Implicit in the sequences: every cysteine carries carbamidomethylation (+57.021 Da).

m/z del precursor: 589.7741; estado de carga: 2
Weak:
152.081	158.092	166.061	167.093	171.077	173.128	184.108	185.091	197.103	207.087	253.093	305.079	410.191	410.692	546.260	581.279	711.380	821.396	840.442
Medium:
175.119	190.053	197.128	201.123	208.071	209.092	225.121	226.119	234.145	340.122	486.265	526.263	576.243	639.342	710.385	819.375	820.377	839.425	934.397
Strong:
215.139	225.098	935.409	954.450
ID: SHDEALTYSR
Probability: 0.99
Mods: none
Molecular formula: C49H75N15O19
Calculated mass: 1177.5364 Da
Mass error: -2.3 ppm
Matched intensity: 51%
Precursor neutral mass: 1177.534 Da
Peak annotations:
y1 +R	175.119
y4 +TYS	526.263
y5 +L	639.342
y6 +A	710.385
y7 +E	839.425
y8 +D	954.450
y9^2 +H	546.260
b2 +SH	225.098
b3 +D	340.122
y1-17	158.092
b2-18	207.087
a2	197.103
internal-LT-18	197.128
internal-LT	215.139
internal-HD	253.093

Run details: The enzyme used for digestion was trypsin. Measurements were performed with Q Exactive as the instrument.